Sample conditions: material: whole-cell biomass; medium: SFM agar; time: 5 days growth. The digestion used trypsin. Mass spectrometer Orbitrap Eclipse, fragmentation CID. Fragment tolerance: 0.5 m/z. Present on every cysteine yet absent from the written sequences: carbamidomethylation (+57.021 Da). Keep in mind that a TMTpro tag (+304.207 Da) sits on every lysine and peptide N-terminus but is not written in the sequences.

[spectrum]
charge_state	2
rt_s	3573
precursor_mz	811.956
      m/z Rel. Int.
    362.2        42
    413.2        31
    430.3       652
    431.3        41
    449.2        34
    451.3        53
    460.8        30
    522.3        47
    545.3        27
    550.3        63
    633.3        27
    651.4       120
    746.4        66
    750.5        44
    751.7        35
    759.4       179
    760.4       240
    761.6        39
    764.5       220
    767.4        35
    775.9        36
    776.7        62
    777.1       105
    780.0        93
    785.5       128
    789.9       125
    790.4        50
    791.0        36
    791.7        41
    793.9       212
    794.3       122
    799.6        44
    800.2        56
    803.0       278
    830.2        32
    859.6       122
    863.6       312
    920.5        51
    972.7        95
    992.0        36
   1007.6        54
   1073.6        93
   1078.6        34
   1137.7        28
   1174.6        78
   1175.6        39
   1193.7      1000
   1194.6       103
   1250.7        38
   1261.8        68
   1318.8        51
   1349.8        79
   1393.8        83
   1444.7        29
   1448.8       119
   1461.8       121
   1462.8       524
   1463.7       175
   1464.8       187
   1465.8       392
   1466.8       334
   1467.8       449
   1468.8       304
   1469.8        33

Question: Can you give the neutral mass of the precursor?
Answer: The m/z less the proton mass (1.00728), all multiplied by 2, is 1621.897 Da.

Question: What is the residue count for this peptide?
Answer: Residue count: 14.

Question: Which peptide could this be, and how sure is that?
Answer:
#1 GSTTLVGSADGVVR, 99%

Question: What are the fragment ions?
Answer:
362.2  b1
413.2  y4-17
430.3  y4
449.2  b2
522.3  a3
545.3  y5
550.3  b3
633.3  b4-18
651.4  b4
746.4  b5-18
760.4  y8
761.6  y8 M+1
764.5  b5
803.0  precursor-18^2
859.6  y9
863.6  b6
920.5  b7
972.7  y10
1007.6  b8
1073.6  y11
1078.6  b9
1174.6  y12
1193.7  b10
1194.6  b10 M+1
1250.7  b11
1261.8  y13
1349.8  b12
1448.8  b13